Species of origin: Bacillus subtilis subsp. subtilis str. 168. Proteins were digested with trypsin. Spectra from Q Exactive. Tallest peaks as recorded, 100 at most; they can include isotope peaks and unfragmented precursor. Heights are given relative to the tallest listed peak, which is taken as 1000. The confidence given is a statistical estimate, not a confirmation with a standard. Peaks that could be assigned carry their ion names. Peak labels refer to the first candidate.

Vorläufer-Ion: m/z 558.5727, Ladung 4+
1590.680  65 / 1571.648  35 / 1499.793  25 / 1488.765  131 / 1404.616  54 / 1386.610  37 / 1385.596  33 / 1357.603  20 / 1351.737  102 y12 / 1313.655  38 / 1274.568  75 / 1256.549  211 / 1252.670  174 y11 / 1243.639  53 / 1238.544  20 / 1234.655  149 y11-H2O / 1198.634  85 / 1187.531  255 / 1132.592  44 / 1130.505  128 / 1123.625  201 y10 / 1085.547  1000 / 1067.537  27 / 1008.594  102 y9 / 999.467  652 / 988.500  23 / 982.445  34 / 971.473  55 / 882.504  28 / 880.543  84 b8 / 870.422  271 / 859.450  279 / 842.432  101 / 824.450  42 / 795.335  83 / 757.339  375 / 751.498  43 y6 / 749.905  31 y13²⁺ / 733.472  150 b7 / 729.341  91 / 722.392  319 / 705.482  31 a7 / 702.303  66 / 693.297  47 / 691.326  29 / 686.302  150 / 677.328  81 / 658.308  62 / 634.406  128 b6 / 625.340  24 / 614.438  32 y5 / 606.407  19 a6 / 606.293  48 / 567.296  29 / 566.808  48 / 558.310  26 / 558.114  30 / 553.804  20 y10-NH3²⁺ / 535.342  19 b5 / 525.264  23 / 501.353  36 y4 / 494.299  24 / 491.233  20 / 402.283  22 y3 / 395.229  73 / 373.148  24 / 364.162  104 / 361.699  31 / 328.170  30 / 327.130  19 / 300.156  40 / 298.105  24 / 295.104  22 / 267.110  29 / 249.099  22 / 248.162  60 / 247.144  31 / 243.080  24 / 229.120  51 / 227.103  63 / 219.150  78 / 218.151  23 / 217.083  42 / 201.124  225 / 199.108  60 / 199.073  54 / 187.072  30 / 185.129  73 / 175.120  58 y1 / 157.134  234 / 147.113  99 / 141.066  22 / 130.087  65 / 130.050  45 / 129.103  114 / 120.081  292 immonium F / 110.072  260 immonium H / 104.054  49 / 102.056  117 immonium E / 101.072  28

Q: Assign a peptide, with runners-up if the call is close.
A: IPRPAVVFVEN[Deamidated]GEAHLVVKR
Estimated probability: 98%